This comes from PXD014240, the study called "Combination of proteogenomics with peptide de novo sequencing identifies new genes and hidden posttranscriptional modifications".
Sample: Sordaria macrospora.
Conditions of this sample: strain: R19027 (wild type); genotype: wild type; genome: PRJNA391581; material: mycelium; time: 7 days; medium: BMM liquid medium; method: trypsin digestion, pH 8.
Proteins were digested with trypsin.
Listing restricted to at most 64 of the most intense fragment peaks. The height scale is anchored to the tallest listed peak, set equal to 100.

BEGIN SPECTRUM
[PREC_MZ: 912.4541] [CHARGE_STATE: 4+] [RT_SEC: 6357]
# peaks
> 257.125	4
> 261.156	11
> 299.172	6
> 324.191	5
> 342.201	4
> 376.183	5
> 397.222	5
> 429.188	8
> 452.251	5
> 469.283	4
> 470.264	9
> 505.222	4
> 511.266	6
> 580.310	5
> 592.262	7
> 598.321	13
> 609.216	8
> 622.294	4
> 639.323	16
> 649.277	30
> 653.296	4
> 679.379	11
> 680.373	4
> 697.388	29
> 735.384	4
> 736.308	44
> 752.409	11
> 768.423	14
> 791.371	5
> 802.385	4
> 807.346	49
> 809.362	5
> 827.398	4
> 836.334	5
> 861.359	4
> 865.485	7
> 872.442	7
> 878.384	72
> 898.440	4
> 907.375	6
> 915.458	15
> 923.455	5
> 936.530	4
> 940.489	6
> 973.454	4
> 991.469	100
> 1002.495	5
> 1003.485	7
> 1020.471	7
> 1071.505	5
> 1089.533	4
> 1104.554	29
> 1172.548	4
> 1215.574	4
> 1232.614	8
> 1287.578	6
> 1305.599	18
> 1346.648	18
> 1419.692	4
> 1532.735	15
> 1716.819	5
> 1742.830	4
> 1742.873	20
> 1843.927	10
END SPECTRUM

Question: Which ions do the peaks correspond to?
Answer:
257.125	QQ internal
261.156	y2
299.172	QVA internal
324.191	b3-H2O
342.201	b3
376.183	y3
397.222	PIW internal
429.188	WNQ internal
452.251	b4-H2O
470.264	b4
505.222	y4
511.266	PIWN internal
580.310	b5-H2O
592.262	y5
598.321	b5
639.323	PIWNQ internal
649.277	y6
679.379	b6-H2O
680.373	b6-NH3
697.388	b6
736.308	y7
752.409	PIWNQI internal
768.423	b7
807.346	y8
861.359	y9-NH3
878.384	y9
898.440	b8-NH3
915.458	b8
973.454	y10-H2O
991.469	y10
1002.495	b9
1071.505	b10-H2O
1089.533	b10
1104.554	y11
1172.548	b11-H2O
1215.574	y12-NH3
1232.614	y12
1287.578	b12-H2O
1305.599	b12
1346.648	y13
1532.735	y14
1742.873	y16
1843.927	y17

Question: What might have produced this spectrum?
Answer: EVLQQVAM[Oxidation]SSTDLGQLSTPIWNQILAASGSEDNK (confident, 99%)

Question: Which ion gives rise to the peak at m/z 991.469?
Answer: The peak at m/z 991.469 is assigned to y10, which represents the last 10 residues (LAASGSEDNK), charge 1+.

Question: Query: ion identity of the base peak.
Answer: m/z 991.469: y10, the last 10 residues (LAASGSEDNK), charge 1+.

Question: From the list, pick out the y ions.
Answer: y2, y3, y4, y5, y6, y7, y8, y9, y10, y11, y12, y13, y14, y16 and y17.

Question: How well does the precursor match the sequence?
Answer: From the calculated m/z, 912.4531, an error of +1.1 ppm follows.